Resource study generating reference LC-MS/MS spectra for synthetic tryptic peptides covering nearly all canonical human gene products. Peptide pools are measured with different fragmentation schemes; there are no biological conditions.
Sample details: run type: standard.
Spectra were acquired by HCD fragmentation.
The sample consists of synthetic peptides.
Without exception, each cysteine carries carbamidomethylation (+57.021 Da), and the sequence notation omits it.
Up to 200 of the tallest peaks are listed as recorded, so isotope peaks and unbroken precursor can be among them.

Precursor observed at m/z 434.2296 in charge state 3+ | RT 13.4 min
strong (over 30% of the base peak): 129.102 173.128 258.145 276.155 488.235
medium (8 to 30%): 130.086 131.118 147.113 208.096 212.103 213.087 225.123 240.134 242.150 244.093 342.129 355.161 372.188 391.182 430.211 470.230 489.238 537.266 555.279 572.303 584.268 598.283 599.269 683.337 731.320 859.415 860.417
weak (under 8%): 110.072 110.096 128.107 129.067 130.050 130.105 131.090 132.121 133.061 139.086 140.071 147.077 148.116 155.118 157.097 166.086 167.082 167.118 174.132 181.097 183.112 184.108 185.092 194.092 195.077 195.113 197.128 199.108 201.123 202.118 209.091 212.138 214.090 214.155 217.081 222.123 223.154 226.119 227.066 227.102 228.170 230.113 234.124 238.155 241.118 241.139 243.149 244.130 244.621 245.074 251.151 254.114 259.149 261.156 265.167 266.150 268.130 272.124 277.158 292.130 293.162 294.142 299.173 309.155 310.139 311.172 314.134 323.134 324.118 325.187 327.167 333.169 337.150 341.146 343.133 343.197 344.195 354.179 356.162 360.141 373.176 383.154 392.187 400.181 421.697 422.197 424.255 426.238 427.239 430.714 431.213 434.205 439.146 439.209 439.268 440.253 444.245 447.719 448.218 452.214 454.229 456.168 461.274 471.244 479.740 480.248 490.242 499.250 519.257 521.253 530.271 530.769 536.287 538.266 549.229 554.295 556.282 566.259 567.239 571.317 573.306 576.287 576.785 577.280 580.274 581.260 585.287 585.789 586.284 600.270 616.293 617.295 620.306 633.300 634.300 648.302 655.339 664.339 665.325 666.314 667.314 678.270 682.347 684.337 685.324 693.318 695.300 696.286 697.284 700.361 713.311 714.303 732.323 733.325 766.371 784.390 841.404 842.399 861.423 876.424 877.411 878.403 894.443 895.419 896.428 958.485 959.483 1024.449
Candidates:
1. IQTVKDQPDEK	almost certain
Calculated monoisotopic mass: 1299.6670 Da
Mass error: -0.1 ppm
Explained intensity: 65%
Precursor neutral mass: 1299.667 Da
Order taken from the database: I1-Q2
Marked peaks:
* 129.102 = y1-H2O
* 258.145 = y2-H2O
* 488.235 = y4
* 173.128 = internal-TV-CO
* 276.155 = y2
* 859.415 = y7
* 731.320 = y6
* 599.269 = y5-NH3
* 147.113 = y1
* 130.086 = y1-NH3
* 342.129 = internal-PDE
* 213.087 = internal-PD
* 489.238 = y4 isotope
* 598.283 = y5-H2O
* 242.150 = b2
* 391.182 = y3
* 212.103 = internal-QT-H2O
* 860.417 = y7 isotope
* 430.211 = y7 2+
* 225.123 = b2-NH3
* 244.093 = internal-DQ
* 372.188 = internal-KDQ
* 185.092 = internal-PD-CO
* 732.323 = y6 isotope
* 616.293 = y5
* 713.311 = y6-H2O
* 226.119 = internal-QP
* 259.149 = y2-H2O isotope
* 201.123 = internal-TV
* 230.113 = internal-QT
* 228.170 = internal-VK
* 600.270 = y5-NH3 isotope
* 244.130 = internal-KD
* 277.158 = y2 isotope
* 130.105 = y1-H2O isotope
* 444.245 = internal-TVKD
* 324.118 = internal-PDE-H2O
* 421.697 = y7-NH3 2+
* 958.485 = y8
* 430.714 = y7 2+ isotope
* 174.132 = internal-TV-CO isotope
* 202.118 = internal-QT-CO
* 343.197 = b3
* 245.074 = internal-DE
* 325.187 = b3-H2O
* 841.404 = y7-H2O
* 861.423 = y7 2nd isotope
* 617.295 = y5 isotope
* 530.271 = y9 2+
* 959.483 = y8 isotope
* 343.133 = internal-PDE isotope
* 341.146 = internal-DQP
* 227.066 = internal-DE-H2O
* 733.325 = y6 2nd isotope
* 392.187 = y3 isotope
* 148.116 = y1 isotope
* 214.090 = internal-PD isotope
* 244.621 = y4 2+
* 490.242 = y4 2nd isotope
* 214.155 = a2
* 217.081 = internal-DE-CO
* 183.112 = internal-TV-H2O
* 131.090 = y1-NH3 isotope
* 431.213 = y7 2+ 2nd isotope
* 530.769 = y9 2+ isotope
* 424.255 = b4-H2O
* 422.197 = y7-NH3 2+ isotope